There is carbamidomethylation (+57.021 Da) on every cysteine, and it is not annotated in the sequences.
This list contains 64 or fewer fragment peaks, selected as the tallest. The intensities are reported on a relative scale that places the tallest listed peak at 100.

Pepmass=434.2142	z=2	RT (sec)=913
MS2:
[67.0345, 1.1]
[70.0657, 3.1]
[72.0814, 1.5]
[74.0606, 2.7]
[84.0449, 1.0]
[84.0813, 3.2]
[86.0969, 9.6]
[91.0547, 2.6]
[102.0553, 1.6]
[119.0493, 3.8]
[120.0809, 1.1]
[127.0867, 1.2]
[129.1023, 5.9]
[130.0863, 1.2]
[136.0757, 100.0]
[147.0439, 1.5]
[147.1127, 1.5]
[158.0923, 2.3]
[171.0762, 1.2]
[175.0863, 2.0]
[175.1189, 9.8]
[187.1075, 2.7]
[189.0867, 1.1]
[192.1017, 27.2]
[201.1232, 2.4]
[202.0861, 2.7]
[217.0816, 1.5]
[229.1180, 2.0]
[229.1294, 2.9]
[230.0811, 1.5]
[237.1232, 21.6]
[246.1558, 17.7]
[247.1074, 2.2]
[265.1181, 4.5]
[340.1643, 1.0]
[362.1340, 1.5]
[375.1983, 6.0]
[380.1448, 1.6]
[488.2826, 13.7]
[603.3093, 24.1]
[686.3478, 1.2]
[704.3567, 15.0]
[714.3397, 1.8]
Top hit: YTDLEAR
Conf.: 0.99
Formula: C37H58N10O14
Calculated monoisotopic mass: 866.4134 Da
Error: +0.5 ppm
Backbone bonds with an ion: 6 of 6
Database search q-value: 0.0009
Source protein: Citrate synthase (Cthe_3027, A3DJU4)
Organism: Acetivibrio thermocellus
Measured neutral mass: 866.414 Da
Order taken from the database: none
Assignments:
immonium T 74.06
immonium E-H2O 84.04
immonium L/I 86.10
immonium E 102.06
immonium Y 136.08
y1-NH3 158.09
y1 175.12
TD-CO internal 189.09
DL-CO internal 201.12
TD internal 217.08
DL internal 229.12
y2-NH3 229.13
a2 237.12
y2 246.16
b2-H2O 247.11
b2 265.12
b3-H2O 362.13
y3 375.20
b3 380.14
y4 488.28
y5 603.31
y6-H2O 686.35
y6 704.36

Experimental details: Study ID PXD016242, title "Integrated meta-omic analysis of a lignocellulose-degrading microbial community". The sample: organism: SEM1b microbial consortium (Ruminiclostridium thermocellum, Coprothermobacter proteolyticus, Methanothermobacter thermautotrophicus and others); material: cells from culture; medium: spruce cellulose medium; time: 23 h. Proteolysis was carried out with trypsin. Recorded with HCD fragmentation (instrument: Q Exactive).